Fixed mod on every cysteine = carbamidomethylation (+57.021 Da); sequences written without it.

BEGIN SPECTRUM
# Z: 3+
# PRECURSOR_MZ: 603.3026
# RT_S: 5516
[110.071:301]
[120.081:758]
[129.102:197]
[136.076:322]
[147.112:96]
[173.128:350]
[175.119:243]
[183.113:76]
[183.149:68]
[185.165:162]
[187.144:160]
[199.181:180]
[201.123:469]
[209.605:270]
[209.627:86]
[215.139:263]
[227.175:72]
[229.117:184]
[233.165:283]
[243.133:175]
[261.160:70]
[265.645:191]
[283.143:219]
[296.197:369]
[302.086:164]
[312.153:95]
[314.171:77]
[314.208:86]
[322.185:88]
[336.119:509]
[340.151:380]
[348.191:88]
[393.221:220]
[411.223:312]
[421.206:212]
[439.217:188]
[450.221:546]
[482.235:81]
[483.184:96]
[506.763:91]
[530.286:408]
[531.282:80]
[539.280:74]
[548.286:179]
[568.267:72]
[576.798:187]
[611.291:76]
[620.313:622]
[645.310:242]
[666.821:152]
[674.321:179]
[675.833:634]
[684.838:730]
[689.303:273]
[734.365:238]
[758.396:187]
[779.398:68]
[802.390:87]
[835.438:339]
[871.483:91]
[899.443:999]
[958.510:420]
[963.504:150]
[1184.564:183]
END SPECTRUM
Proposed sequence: LSLFYGDLPITEM(ox)HR
Certainty: very likely, 90%
Elemental formula: C82H126N20O24S
Precursor error: -6.3 ppm
Explained intensity: 41%
Bond coverage: 9 of 14
From protein: Small ribosomal subunit protein uS4m (RPS4, Q31708)
Location: 75-89
Ions assigned: 110.071 imm H, 120.081 imm F, 136.076 imm Y, 173.128 a2, 175.119 y1, 183.113 b2-18, 201.123 b2, 296.197 b3-18, 314.208 b3, 336.119 internal-YGD, 348.191 internal-SLF, 450.221 y7^2, 483.184 internal-FYGD, 506.763 y8^2, 674.321 y11^2, 689.303 y5, 802.390 y6, 835.438 y7-64, 899.443 y7, 1184.564 y10

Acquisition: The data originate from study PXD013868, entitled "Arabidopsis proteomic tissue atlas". Source organism: Arabidopsis thaliana. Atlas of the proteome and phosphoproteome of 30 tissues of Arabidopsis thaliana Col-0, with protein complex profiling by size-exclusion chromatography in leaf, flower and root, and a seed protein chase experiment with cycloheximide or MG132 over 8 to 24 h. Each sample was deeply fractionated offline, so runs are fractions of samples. Experimental condition: strain: Columbia-0; genotype: wild type. Enzyme: trypsin. Instrument: Q Exactive HF, HCD.